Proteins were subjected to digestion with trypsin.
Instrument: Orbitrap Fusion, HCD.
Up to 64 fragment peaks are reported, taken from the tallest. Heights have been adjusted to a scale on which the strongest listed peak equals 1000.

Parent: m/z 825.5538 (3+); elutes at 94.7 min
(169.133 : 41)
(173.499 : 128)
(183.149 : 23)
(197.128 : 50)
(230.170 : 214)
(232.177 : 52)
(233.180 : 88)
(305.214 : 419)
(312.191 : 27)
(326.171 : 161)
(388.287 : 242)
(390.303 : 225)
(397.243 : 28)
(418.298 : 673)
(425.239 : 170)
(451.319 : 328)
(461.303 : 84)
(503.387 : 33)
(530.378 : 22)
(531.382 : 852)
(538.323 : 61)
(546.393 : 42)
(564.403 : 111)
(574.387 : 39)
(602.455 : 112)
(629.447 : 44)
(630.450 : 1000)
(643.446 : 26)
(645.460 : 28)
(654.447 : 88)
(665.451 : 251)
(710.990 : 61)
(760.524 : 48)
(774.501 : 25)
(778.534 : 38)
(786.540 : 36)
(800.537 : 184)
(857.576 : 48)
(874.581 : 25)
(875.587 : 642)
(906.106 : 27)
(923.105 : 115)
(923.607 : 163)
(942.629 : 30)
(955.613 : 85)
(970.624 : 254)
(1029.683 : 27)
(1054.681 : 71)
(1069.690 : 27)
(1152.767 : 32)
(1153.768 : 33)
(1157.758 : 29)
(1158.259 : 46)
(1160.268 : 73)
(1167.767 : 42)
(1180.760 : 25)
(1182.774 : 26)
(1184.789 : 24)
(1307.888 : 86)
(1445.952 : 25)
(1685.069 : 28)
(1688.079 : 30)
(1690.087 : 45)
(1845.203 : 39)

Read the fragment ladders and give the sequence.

Precursor neutral mass is 2473.640 Da (m/z 825.5538, charge state 3+).

y fragments, read from the C-terminus, starting with one water and one proton (19.018):
y1 451.319: +432.301 = K(+304.21)
y2 564.403: +113.084 = L/I
y3 665.451: +101.048 = T
y4 778.534: +113.083 = L/I
y5 875.587: +97.053 = P
y6 1307.888: +432.301 = K(+304.21)
y 1845.203: +537.315 = an unread stretch
Last y ion to whole peptide (MH+): 629.44 = an unread stretch

From the N-terminus, the b series, with one proton (1.007) as its origin:
b1 418.298: +417.291 = L/I with the terminal +304.21
b2 531.382: +113.084 = L/I
b3 630.450: +99.068 = V
b 955.613: +325.163 = an unread stretch
b 1054.681: +99.068 = V
b 1167.767: +113.086 = L/I

Partial sequence: (tmtpro)-LLV[gap 325.163]VLK(tmtpro)PLTLK(tmtpro). Leu and Ile weigh the same, so both are written L.

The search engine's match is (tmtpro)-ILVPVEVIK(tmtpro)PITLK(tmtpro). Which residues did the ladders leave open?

325.163: PVE, 325.164 by calculation
Total: 2473.643 Da calculated, 2473.640 Da from the precursor.

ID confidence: near certain, 99%
Matched peaks: 169.133 [int VP-CO], 197.128 [int VP], 305.214 [tag ion], 312.191 [int PIT], 326.171 [int PVE], 390.303 [a1], 418.298 [b1], 425.239 [int VPVE], 451.319 [y1], 503.387 [a2], 531.382 [b2], 538.323 [int PVEVI], 546.393 [y2-H2O], 564.403 [y2], 602.455 [a3], 630.450 [b3], 643.446 [int IK(tmtpro)P], 645.460 [int VIK(tmtpro)], 654.447 [y6++], 665.451 [y3], 710.990 [y7++], 760.524 [y8++], 774.501 [int EVIK(tmtpro)], 778.534 [y4], 800.537 [b9++], 857.576 [y5-H2O], 874.581 [y10++], 875.587 [y5], 923.105 [y11++], 923.607 [y11++ 13C], 955.613 [b6], 970.624 [int PVEVIK(tmtpro)], 1054.681 [b7], 1167.767 [b8], 1307.888 [y6], 1845.203 [y11]